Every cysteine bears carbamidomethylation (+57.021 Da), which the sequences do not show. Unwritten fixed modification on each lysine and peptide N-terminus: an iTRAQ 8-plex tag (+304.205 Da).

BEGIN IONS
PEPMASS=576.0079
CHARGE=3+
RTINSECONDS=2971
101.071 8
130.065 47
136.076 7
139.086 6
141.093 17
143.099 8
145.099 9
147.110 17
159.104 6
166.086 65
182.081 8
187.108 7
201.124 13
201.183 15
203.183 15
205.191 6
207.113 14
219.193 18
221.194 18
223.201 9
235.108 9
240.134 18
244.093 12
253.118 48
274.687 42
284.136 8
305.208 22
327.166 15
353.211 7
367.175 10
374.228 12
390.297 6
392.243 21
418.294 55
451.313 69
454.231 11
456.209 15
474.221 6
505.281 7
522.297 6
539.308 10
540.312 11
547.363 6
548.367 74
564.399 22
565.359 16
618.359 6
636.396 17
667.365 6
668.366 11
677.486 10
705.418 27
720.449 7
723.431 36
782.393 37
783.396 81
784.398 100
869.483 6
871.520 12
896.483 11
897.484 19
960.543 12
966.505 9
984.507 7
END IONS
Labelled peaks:
- y1, 451.313
- y2, 548.367
- y2++, 274.687
- y4, 720.449
- b1, 418.294
- b2, 565.359
- b3, 636.396
- b4, 723.431
- b4-H2O, 705.418
- a1, 390.297
- tag ion, 305.208
Putative IDs:
#1 LFASPWTAPK 99%
Mods: only the fixed ones
Elemental formula: C69[13C]14H128N18[15N]2O19
Calculated mass: 1725.0075 Da
Backbone bonds with an ion: 7 of 9
Precursor neutral mass: 1725.002 Da
Order taken from the database: P5-W6, T7-A8

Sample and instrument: The sample was sourced from Penaeus vannamei. The sample: material: hepatopancreas; treatment: white spot syndrome virus infection; time: 12 h post infection. The protease used was trypsin. Spectrometer: Q Exactive HF.